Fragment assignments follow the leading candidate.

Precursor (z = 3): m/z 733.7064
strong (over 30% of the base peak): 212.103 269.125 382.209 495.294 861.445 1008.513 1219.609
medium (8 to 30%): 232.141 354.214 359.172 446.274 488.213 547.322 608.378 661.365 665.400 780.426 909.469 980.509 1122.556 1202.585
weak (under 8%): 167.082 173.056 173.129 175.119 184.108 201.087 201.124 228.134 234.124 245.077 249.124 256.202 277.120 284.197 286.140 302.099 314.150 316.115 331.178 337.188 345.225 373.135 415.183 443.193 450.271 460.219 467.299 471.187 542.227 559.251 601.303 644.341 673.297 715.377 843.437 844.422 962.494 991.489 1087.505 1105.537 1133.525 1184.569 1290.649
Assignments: 175.119 is y1+, 232.141 is y2+, 345.225 is y3+, 446.274 is y4+, 547.322 is y5+, 661.365 is y6+, 861.445 is y8+, 1008.513 is y9+, 644.341 is y6-NH3+, 715.377 is y7-NH3+, 843.437 is y8-H2O+, 844.422 is y8-NH3+, 991.489 is y9-NH3+, 1105.537 is y10-H2O+, 1202.585 is y11-H2O+, 228.134 is internal-GGL, 284.197 is internal-GLL, 316.115 is internal-GEE
Possible identities:
#1 [+42.0106]-PGGLLLGEEAPDFEANTTIGR | 90%
PTMs: acetylation on the N-terminus | Chemical formula: C96H151N25O34 | Monoisotopic mass: 2198.0855 Da | Intensity explained: 23% | Source protein: Peroxiredoxin-6 (Prdx6b, Q8BG37) | Position in protein: 2-22 | Precursor neutral mass: 2198.097 Da

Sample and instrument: The sample was sourced from Mus musculus. The protein sample was treated with trypsin for digestion. The experiment used timsTOF as its mass spectrometer. Charge deconvolution was applied to those fragments whose charge was readable.